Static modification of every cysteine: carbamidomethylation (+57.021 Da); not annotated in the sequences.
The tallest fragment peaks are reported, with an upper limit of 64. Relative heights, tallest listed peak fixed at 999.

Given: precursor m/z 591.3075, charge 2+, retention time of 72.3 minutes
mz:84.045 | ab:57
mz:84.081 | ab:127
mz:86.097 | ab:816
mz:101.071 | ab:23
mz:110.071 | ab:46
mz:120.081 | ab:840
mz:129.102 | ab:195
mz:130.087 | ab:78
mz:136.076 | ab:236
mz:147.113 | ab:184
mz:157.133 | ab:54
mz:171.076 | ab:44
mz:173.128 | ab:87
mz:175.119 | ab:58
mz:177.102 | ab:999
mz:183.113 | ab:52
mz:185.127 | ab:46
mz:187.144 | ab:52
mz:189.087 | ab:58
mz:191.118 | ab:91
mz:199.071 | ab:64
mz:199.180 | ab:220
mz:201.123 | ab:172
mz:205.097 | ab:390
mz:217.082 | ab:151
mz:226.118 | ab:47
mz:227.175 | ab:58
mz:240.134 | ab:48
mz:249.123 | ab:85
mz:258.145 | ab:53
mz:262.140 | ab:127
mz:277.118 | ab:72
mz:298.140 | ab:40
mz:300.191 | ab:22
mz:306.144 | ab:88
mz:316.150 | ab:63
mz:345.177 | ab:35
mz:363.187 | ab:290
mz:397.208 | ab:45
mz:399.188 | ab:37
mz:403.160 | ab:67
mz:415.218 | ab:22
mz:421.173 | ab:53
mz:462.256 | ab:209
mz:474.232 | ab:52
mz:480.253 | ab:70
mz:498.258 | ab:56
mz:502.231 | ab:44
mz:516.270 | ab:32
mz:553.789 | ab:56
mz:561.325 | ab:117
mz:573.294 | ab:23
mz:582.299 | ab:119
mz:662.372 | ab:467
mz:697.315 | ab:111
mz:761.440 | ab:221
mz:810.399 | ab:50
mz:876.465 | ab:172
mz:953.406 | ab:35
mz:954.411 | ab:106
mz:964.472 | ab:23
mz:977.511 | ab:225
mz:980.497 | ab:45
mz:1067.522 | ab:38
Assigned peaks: 84.08 (immonium K-NH3), 120.08 (immonium F), 129.10 (y1-H2O), 130.09 (y1-NH3), 147.11 (y1), 173.13 (int VT-CO), 177.10 (a2), 183.11 (int VT-H2O), 189.09 (int TD-CO), 199.07 (int TD-H2O), 201.12 (int VT), 205.10 (b2), 217.08 (int TD), 249.12 (int FT), 262.14 (y2), 298.14 (int TDV-H2O), 300.19 (int VTV), 306.14 (b3), 316.15 (int TDV), 345.18 (y3-H2O), 363.19 (y3), 403.16 (b4-H2O), 415.22 (int DVTV), 421.17 (b4), 462.26 (y4), 480.25 (y9-H2O++), 502.23 (b5-H2O), 553.79 (y10-H2O++), 561.33 (y5), 582.30 (precursor-H2O++), 662.37 (y6), 761.44 (y7), 876.47 (y8), 977.51 (y9)
ID: GFTDVTVVTDK
Match probability: 99%
PTMs: none
Theoretical neutral mass: 1180.5976 Da
Mass error: +2.4 ppm
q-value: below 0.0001
Protein match: Ferroptosis suppressor protein 1 (NEMVEDRAFT_v1g164994, A7S0N6)
Location: 170-180
Precursor neutral mass: 1180.600 Da

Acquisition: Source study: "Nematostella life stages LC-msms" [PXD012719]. The biological material was derived from Nematostella vectensis. The sample was digested using trypsin. Data were collected with HCD fragmentation on Q Exactive.